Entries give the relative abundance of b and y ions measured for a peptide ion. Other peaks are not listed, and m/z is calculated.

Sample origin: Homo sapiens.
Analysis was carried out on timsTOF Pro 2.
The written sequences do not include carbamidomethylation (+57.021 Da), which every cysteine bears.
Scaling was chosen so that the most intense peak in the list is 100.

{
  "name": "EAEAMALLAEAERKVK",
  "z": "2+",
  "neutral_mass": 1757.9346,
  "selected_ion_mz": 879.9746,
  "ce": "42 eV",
  "peaks": [[374.276, 94.1, "y3"], [530.377, 91.2, "y4"], [532.207, 39.2, "b5"], [716.328, 76.5, "b7"], [730.457, 53.9, "y6"], [829.412, 82.4, "b8"], [900.450, 39.2, "b9"], [930.537, 94.1, "y8"], [1043.621, 100.0, "y9"], [1156.705, 76.5, "y10"]]
}

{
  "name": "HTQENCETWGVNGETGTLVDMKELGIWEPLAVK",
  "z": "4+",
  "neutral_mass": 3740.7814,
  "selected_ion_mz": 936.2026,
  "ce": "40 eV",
  "peaks": [[496.215, 54.1, "b4"], [500.693, 71.0, "b8(2+)"], [527.355, 42.8, "y5"], [593.733, 56.0, "b9(2+)"], [610.258, 16.4, "b5"], [622.243, 67.3, "b10(2+)"], [656.398, 37.1, "y6"], [671.778, 67.3, "b11(2+)"], [757.310, 76.7, "b13(2+)"], [770.289, 23.9, "b6"], [821.831, 50.9, "b14(2+)"], [842.477, 34.0, "y7"], [864.474, 89.9, "y15(2+)"], [872.355, 98.7, "b15(2+)"], [899.331, 40.3, "b7"], [921.016, 87.4, "y16(2+)"], [955.561, 22.0, "y8"], [971.540, 100.0, "y17(2+)"], [1000.050, 66.7, "y18(2+)"], [1000.379, 58.5, "b8"], [1007.932, 73.6, "b18(2+)"], [1012.583, 28.9, "y9"], [1050.574, 64.2, "y19(2+)"], [1115.095, 43.4, "y20(2+)"], [1125.667, 32.1, "y10"], [1143.606, 88.0, "y21(2+)"], [1186.458, 40.3, "b9"], [1200.628, 49.7, "y22(2+)"], [1243.480, 44.7, "b10"], [1250.162, 50.9, "y23(2+)"], [1254.709, 44.7, "y11"], [1278.672, 54.7, "y24(2+)"], [1422.236, 54.7, "y26(2+)"], [1642.655, 21.4, "b14"]]
}

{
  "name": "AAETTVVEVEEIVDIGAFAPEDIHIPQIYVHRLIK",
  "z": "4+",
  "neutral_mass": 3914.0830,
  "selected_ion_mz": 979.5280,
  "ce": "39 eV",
  "peaks": [[373.172, 100.0, "b4"], [474.219, 54.2, "b5"], [573.288, 52.9, "b6"], [633.888, 64.1, "y10(2+)"], [672.356, 67.3, "b7"], [801.399, 11.8, "b8"], [815.501, 75.1, "y13(2+)"], [900.467, 51.0, "b9"], [937.536, 71.2, "y15(2+)"], [986.062, 65.4, "y16(2+)"], [1021.581, 56.2, "y17(2+)"], [1095.115, 75.1, "y18(2+)"], [1130.634, 75.8, "y19(2+)"], [1158.552, 37.9, "b11"], [1159.144, 48.4, "y20(2+)"], [1215.686, 56.9, "y21(2+)"], [1273.200, 51.0, "y22(2+)"], [1322.734, 71.9, "y23(2+)"], [1370.705, 22.2, "b13"], [1622.374, 42.5, "y28(2+)"]]
}

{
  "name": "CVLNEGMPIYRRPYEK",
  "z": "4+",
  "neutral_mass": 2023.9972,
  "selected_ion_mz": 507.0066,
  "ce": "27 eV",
  "peaks": [[260.106, 12.1, "b2"], [373.190, 31.6, "b3"], [487.233, 11.3, "b4"], [506.272, 23.4, "y7(2+)"], [562.814, 15.8, "y8(2+)"], [611.341, 100.0, "y9(2+)"], [616.276, 18.1, "b5"], [673.297, 14.1, "b6"], [676.861, 17.5, "y10(2+)"], [692.373, 12.9, "y5"], [705.372, 16.8, "y11(2+)"], [769.893, 52.8, "y12(2+)"], [804.338, 11.3, "b7"], [826.914, 44.5, "y13(2+)"], [883.456, 11.3, "y14(2+)"], [1011.537, 12.3, "y7"]]
}

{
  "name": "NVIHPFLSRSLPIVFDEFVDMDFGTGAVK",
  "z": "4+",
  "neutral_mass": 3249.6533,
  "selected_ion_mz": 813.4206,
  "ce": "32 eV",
  "peaks": [[463.226, 88.5, "y9(2+)"], [532.309, 46.8, "y6"], [570.274, 51.9, "y11(2+)"], [632.862, 57.0, "b11(2+)"], [643.808, 74.4, "y12(2+)"], [679.377, 42.3, "y7"], [737.930, 63.5, "b13(2+)"], [787.464, 74.4, "b14(2+)"], [794.404, 39.1, "y8"], [860.998, 76.3, "b15(2+)"], [918.512, 55.1, "b16(2+)"], [925.445, 26.3, "y9"], [983.033, 48.7, "b17(2+)"], [1040.472, 64.7, "y10"], [1056.568, 48.7, "b18(2+)"], [1106.102, 67.3, "b19(2+)"], [1139.540, 32.7, "y11"], [1163.615, 54.5, "b20(2+)"], [1264.716, 30.8, "b11"], [1286.649, 100.0, "b22(2+)"]]
}

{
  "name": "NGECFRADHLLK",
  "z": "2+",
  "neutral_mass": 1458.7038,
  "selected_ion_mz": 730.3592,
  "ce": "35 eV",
  "peaks": [[260.197, 57.6, "y2"], [510.340, 80.2, "y4"], [625.367, 100.0, "y5"], [835.352, 63.2, "b7"], [852.505, 17.0, "y7"], [950.378, 62.3, "b8"], [999.573, 23.6, "y8"], [1087.437, 18.9, "b9"], [1159.604, 31.1, "y9"], [1200.521, 53.8, "b10"]]
}

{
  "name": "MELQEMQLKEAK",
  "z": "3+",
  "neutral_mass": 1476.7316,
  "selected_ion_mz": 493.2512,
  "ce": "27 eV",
  "peaks": [[218.150, 20.9, "y2"], [261.090, 22.4, "b2"], [347.193, 28.4, "y3"], [374.174, 14.5, "b3"], [424.239, 20.1, "y7(2+)"], [475.287, 56.8, "y4"], [488.760, 26.7, "y8(2+)"], [502.233, 15.2, "b4"], [552.790, 100.0, "y9(2+)"], [588.372, 53.8, "y5"], [609.332, 57.9, "y10(2+)"], [631.276, 13.7, "b5"], [666.320, 16.5, "b11(2+)"], [673.853, 31.8, "y11(2+)"], [716.430, 31.8, "y6"], [762.316, 10.7, "b6"], [847.471, 48.5, "y7"], [976.513, 40.6, "y8"], [1003.459, 8.6, "b8"], [1104.572, 34.0, "y9"]]
}